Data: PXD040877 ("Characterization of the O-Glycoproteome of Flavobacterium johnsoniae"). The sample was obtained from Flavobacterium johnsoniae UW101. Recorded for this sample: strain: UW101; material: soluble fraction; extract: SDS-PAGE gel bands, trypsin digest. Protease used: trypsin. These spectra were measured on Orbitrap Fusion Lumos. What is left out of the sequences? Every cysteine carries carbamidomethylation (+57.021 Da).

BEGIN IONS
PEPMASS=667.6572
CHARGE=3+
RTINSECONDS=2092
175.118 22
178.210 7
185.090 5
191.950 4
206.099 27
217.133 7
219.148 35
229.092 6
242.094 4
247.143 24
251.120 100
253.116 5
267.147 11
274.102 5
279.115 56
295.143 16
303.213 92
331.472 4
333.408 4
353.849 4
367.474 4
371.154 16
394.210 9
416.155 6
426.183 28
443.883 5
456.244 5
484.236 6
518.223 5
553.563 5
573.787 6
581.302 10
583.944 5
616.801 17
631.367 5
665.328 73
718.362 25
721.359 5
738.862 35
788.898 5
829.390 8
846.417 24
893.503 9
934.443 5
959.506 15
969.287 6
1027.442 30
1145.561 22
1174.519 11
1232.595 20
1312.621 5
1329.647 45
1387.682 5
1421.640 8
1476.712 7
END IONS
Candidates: {"MFFVFPSGEIQHYDKR": "high, 99%"}
Chemical formula: C94H133N23O24S | Monoisotopic mass: 1999.9615 Da | Precursor mass error: -5.8 ppm | Explained intensity: 79% | Bond coverage: 12 of 15 | Precursor neutral mass: 1999.950 Da
Marked peaks: y1 (175.118) | PS internal (185.090) | FV-CO internal (219.148) | FV internal (247.143) | a2 (251.120) | FF-CO internal (267.147) | SGE internal (274.102) | b2 (279.115) | FF internal (295.143) | y2 (303.213) | PSGE internal (371.154) | FFV internal (394.210) | HYD internal (416.155) | b3 (426.183) | PSGEI internal (484.236) | y4 (581.302) | y10++ (616.801) | y11++ (665.328) | y5 (718.362) | y12++ (738.862) | y6-NH3 (829.390) | y6 (846.417) | y7 (959.506) | y9 (1145.561) | y10 (1232.595) | y11-NH3 (1312.621) | y11 (1329.647) | y12 (1476.712)